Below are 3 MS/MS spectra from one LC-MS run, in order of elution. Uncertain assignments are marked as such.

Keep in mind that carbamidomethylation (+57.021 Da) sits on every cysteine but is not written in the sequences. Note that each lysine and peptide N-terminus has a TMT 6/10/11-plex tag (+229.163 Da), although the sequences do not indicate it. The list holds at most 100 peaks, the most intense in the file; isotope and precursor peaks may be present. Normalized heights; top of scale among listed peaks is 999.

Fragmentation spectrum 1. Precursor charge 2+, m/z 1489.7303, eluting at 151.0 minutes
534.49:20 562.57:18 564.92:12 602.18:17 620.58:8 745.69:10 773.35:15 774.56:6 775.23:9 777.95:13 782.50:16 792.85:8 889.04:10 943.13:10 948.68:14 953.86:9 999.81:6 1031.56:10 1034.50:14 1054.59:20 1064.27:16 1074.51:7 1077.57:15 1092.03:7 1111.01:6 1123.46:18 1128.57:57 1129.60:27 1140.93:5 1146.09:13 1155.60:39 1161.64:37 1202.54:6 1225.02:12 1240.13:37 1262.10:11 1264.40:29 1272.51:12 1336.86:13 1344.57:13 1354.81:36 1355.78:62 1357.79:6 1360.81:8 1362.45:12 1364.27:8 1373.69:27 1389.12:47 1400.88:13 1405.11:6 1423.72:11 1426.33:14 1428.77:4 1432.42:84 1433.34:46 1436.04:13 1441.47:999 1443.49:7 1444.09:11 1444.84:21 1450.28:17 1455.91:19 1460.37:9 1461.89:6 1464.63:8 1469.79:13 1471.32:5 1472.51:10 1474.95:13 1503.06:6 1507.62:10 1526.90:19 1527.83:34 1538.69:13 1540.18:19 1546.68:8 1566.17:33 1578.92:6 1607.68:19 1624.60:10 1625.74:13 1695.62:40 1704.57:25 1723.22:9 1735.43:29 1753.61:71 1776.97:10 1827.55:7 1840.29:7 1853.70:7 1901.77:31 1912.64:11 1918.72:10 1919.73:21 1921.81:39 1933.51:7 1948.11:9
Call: QGFPDRESPVS[+79.9663]DLTSTGLYQDK - possible; QGFPDRES[+79.9663]PVSDLTSTGLYQDK - possible
Same sequence; the site is what is uncertain.
Protein: Microtubule-associated protein 1B (Map1b, P14873); Species: Mus musculus
Assignments (top candidate): y10 1354.81, y15 1919.73, y12-98 1538.69, y15-18 1901.77, b8-18 1128.57

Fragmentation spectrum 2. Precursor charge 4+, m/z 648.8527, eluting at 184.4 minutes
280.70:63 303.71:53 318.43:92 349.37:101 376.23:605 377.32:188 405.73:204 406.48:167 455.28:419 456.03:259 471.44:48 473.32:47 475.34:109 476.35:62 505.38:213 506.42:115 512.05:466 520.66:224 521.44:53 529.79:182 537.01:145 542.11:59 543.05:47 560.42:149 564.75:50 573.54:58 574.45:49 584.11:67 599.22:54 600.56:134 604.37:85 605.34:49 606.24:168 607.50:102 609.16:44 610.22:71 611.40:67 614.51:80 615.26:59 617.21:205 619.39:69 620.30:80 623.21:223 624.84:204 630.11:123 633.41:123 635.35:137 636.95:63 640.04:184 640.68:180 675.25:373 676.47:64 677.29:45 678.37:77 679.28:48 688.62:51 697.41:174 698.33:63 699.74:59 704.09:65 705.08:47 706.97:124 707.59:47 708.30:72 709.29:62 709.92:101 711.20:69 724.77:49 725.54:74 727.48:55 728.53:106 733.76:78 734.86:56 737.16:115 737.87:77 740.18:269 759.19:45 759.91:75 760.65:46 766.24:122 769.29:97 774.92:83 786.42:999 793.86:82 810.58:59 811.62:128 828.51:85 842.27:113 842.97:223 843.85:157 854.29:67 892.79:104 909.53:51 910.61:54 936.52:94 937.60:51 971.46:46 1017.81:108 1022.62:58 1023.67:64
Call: AAGPGNLVLPGSLTAS[+79.9663]LECVK - possible; AAGPGNLVLPGS[+79.9663]LTASLECVK - unlikely; AAGPGNLVLPGSLT[+79.9663]ASLECVK - unlikely
Same sequence; the site is what is uncertain.
Protein: APC membrane recruitment protein 2 (Amer2, Q8CCJ4); Species: Mus musculus
Assignments (top candidate): y1 +K 376.23, y2 +V 475.34, y3 +C 635.35, b6 697.41, b7 +L 810.58, b8 +V 909.53, b8(2+) 455.28, b9 +L 1022.62, b9(2+) 512.05, b10(2+) +P 560.42, b15(2+) 774.92, y12-98(2+) or y11(2+) 737.16, y1 iso1 377.32, b6 iso1 698.33

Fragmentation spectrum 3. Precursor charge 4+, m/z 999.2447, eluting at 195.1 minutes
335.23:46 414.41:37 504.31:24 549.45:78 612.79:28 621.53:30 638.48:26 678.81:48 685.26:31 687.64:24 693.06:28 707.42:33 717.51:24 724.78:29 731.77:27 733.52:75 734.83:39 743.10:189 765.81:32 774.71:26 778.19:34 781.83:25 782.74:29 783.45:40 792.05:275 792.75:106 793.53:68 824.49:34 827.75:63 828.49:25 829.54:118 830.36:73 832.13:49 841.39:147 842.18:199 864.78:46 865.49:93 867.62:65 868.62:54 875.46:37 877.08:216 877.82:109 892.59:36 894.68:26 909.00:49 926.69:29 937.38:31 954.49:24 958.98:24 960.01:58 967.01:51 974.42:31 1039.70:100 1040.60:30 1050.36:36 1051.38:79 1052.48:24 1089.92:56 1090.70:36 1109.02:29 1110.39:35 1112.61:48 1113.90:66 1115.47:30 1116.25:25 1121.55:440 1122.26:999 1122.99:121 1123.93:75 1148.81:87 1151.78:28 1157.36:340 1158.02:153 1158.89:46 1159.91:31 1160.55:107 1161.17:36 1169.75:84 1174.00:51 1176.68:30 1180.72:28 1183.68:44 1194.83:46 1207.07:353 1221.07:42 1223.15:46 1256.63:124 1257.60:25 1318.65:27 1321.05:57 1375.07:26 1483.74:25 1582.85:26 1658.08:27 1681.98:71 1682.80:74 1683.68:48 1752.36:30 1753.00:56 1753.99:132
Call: LAS[+79.9663]PSGSTSSGLEVVAPEVTSAPVSGPGILDDSATICR - unlikely; LASPSGSTS[+79.9663]SGLEVVAPEVTSAPVSGPGILDDSATICR - unlikely; LASPSGSTSS[+79.9663]GLEVVAPEVTSAPVSGPGILDDSATICR - unlikely; LASPSGS[+79.9663]TSSGLEVVAPEVTSAPVSGPGILDDSATICR - unlikely
Same sequence; the site is what is uncertain.
Assignments (top candidate): y2 +CR 335.23, y6 707.42, y8 +DD 937.38, y9 +L 1050.36, y16(2+) 829.54, y19(2+) +TSA 958.98, y22(2+) +PEV 1121.55, y23(2+) +A 1157.36, y24(2+) +V 1207.07, b2 +LA 414.41, b14 1582.85, b14(2+) 792.05, b15 +V 1681.98, b15(2+) 841.39, b16 +A 1753.00, b16(2+) 877.08, b19(2+) +PEV 1039.70, b14-98(2+) 743.10, b15-98(2+) 792.75, b22-18(2+) or b22-17(2+) 1160.55, b12-98 or y25(2+) 1256.63, b15 iso1 1682.80

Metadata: Sample: Mus musculus. Striatum lysed in RIPA, acetone precipitated, reduced/alkylated, trypsin digested, TMT labelled and pooled; phosphopeptides enriched with Fe-NTA; nanoLC on PepMap C18 (240 min gradient), Orbitrap Fusion SPS-MS3. Conditions of this sample: material: striatum; treatment: L-DOPA; extract: phosphopeptide enrichment (Fe-NTA). Enzyme used for proteolysis: trypsin. These are CID spectra acquired on Orbitrap Fusion. Expect fragment mass errors of up to 0.5 m/z.